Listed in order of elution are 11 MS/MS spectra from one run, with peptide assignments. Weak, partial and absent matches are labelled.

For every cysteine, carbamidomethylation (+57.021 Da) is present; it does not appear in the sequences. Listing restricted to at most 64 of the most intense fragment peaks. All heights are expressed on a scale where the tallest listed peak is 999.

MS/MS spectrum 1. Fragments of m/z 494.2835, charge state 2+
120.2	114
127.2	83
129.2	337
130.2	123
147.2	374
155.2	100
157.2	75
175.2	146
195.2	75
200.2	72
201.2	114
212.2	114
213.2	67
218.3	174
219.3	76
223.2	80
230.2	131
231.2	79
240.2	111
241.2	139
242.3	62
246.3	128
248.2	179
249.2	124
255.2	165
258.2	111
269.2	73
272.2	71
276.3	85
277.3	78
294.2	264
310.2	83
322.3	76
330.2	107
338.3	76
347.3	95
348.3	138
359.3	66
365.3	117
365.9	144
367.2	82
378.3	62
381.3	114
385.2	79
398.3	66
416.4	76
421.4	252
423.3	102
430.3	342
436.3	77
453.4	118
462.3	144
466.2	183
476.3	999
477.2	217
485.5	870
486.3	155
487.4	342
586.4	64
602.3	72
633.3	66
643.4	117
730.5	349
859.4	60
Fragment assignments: 147.2 (y1 +K); 416.4 (y3 +LR); 487.4 (y4 +A); 586.4 (y5 +V); 643.4 (y6 +G); 322.3 (y6^2); 730.5 (y7 +S); 365.9 (y7^2); 859.4 (y8 +E); 430.3 (y8^2); 258.2 (b2 +QE); 129.2 (y1-18); 398.3 (y3-18); 240.2 (b2-18); 241.2 (b2-17); 385.2 (b4-17); 230.2 (a2); 421.4 (b8^2 or y8-18^2); 485.5 (prec-18^2)
Rank 1: QESGVALRK
P(correct): 0.95
Not ruled out: none in contention
Modifications: none

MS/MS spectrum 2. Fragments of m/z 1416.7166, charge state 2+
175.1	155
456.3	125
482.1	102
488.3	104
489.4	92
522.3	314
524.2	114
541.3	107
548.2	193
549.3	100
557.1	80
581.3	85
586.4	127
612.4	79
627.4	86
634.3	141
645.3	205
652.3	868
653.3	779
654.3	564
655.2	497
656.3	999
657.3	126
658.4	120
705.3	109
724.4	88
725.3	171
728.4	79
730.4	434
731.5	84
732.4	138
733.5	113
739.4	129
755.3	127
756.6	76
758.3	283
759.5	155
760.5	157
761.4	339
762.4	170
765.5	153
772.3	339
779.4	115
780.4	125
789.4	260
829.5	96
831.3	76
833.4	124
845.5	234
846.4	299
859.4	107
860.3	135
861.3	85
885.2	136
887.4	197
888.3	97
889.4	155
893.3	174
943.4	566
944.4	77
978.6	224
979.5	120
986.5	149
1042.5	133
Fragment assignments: -
Rank 1: no peptide assigned

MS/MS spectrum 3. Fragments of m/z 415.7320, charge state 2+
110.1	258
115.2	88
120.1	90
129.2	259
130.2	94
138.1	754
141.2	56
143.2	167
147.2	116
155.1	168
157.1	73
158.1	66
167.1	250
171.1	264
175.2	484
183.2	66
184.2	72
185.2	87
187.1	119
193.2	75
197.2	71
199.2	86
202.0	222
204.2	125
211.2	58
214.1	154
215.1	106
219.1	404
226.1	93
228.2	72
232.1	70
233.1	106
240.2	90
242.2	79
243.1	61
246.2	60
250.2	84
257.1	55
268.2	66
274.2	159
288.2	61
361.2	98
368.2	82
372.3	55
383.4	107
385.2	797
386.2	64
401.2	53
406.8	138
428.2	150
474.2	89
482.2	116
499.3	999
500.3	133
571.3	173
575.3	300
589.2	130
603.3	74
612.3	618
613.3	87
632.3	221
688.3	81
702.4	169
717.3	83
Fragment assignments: 175.2 (y1 +R); 274.2 (y2 +V); 499.3 (y4 +PQ); 250.2 (y4^2); 612.3 (y5 +L); 219.1 (b2 +AM(+15.99)); 157.1 (y1-18); 257.1 (y2-17); 385.2 (y3-17); 482.2 (y4-17); 401.2 (a4); 406.8 (prec-18^2); 386.2 (y3-17 13C); 500.3 (y4 13C); 613.3 (y5 13C)
Rank 1: AM(+15.99)LPQVR
P(correct): 0.75
Not ruled out: other (0.25)

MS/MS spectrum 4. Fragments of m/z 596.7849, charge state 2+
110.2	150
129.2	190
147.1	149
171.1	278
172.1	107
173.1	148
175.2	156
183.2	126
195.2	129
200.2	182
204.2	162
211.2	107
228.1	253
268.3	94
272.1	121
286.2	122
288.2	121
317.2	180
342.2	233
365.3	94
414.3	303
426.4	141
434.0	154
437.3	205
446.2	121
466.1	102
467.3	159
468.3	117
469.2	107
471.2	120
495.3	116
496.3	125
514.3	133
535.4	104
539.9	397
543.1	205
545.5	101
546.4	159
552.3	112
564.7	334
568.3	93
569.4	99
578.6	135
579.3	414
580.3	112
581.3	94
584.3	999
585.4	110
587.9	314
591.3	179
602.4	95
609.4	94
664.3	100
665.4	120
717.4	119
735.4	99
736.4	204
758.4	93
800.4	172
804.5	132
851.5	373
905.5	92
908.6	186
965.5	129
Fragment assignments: -
Rank 1: unassigned

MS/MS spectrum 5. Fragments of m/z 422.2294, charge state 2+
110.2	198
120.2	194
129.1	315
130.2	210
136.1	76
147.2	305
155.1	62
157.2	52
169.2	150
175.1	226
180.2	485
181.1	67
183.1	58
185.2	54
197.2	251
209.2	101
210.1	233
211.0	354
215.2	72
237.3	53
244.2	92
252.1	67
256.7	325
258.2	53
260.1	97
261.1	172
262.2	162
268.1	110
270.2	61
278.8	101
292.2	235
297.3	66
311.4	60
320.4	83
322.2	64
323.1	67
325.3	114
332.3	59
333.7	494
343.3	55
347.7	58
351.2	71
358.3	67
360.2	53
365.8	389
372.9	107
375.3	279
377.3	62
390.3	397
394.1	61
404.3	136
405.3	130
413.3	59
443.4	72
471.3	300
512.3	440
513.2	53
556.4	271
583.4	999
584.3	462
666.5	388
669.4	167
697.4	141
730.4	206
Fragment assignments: 175.1 (y1 +R); 262.2 (y2 +S); 375.3 (y3 +L); 512.3 (y4 +H); 256.7 (y4^2); 583.4 (y5 +A); 292.2 (y5^2); 730.4 (y6 +M(+15.99)); 365.8 (y6^2); 261.1 (b2 +IM(+15.99)); 332.3 (b3 +A); 669.4 (b6 +HLS); 157.2 (y1-18); 244.2 (y2-18); 358.3 (y3-17); 413.3 (prec-18^2); 110.2 (immonium H); 513.2 (y4 13C); 584.3 (y5 13C)
Rank 1: IM(+15.99)AHLSR
P(correct): 0.95
Not ruled out: none in contention
Modifications: oxidation on M2

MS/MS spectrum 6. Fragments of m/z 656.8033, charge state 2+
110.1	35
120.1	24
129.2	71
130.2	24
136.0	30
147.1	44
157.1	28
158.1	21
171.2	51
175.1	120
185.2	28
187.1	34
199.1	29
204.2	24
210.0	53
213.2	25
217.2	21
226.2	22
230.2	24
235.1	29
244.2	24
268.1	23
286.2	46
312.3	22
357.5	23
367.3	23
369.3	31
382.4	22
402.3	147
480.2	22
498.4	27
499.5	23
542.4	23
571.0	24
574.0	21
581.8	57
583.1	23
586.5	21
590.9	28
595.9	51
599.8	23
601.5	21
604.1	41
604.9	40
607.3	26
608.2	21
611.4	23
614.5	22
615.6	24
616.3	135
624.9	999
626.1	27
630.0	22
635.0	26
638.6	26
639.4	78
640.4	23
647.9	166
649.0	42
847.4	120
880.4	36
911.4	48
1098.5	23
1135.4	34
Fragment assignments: 175.1 (y1 +R); 402.3 (y3 +VQ); 880.4 (y7); 911.4 (b7); 157.1 (y1-18); 129.2 (a1); 647.9 (prec-18^2); 120.1 (immonium F)
Rank 1: RM(+15.99)EESFDVQR
P(correct): 0.45
Not ruled out: other (0.55)

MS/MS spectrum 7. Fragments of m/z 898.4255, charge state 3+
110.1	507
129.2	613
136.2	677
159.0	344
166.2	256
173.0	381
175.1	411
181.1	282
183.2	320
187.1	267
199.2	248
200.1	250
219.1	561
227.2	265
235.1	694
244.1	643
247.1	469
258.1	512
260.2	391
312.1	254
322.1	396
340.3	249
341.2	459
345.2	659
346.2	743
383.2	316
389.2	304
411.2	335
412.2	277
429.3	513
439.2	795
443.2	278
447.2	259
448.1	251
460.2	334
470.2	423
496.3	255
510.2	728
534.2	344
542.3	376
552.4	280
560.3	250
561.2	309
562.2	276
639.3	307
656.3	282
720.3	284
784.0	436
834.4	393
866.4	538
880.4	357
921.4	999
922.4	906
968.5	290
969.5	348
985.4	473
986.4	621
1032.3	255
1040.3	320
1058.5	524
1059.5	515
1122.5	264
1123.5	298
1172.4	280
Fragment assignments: -
Rank 1: unidentified

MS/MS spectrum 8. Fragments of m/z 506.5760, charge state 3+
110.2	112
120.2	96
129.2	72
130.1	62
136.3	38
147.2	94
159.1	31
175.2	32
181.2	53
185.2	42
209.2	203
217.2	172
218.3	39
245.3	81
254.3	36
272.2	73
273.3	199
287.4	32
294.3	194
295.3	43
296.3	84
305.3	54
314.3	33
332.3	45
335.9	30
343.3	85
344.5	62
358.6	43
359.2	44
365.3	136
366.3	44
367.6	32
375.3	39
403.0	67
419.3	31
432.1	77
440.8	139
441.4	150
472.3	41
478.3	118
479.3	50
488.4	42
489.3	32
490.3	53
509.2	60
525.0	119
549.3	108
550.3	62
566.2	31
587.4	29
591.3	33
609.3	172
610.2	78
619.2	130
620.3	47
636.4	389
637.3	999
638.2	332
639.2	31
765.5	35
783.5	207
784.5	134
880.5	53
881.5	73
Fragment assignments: -
Rank 1: no reliable match

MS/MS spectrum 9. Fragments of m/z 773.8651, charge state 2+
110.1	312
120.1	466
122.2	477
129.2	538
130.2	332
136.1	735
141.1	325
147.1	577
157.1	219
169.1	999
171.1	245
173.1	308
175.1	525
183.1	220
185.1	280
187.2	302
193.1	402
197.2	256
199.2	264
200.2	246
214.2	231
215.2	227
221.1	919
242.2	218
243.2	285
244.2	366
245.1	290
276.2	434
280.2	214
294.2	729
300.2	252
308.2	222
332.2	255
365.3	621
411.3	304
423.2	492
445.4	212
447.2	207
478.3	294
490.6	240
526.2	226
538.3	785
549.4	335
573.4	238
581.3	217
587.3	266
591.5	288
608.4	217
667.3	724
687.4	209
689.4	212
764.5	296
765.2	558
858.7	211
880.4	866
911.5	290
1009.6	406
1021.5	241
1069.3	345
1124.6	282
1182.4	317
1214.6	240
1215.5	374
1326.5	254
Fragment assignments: -
Rank 1: not identified

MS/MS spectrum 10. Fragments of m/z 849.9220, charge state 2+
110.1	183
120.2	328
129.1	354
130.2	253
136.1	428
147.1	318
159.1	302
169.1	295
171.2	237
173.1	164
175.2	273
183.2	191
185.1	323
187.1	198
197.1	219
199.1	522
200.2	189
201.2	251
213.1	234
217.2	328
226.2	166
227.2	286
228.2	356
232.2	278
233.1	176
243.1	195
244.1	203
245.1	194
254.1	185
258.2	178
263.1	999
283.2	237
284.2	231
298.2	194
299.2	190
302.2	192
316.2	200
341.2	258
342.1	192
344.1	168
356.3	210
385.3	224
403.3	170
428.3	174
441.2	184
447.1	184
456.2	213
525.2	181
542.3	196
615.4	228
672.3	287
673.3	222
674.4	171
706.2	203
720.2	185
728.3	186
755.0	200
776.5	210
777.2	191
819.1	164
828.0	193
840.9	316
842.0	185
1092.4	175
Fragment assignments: -
Rank 1: no reliable match

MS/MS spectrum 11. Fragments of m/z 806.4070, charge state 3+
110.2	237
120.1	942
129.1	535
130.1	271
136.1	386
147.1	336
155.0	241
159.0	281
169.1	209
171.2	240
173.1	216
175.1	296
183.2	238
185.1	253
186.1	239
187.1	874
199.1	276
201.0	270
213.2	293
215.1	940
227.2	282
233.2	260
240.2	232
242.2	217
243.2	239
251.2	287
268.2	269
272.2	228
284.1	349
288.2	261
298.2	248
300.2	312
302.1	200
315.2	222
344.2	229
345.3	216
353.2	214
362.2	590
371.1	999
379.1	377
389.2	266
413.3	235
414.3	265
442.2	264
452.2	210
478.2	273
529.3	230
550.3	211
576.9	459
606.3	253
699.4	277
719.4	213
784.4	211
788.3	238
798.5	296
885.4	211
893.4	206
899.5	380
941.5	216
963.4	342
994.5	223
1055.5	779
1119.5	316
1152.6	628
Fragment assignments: -
Rank 1: no reliable match

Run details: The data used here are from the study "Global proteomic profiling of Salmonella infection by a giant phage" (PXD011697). Sample origin: Salmonella phage SPN3US. Proteins were digested with trypsin. Data acquired on Orbitrap Fusion Lumos. The fragment scans are low resolution (about ±0.5 m/z).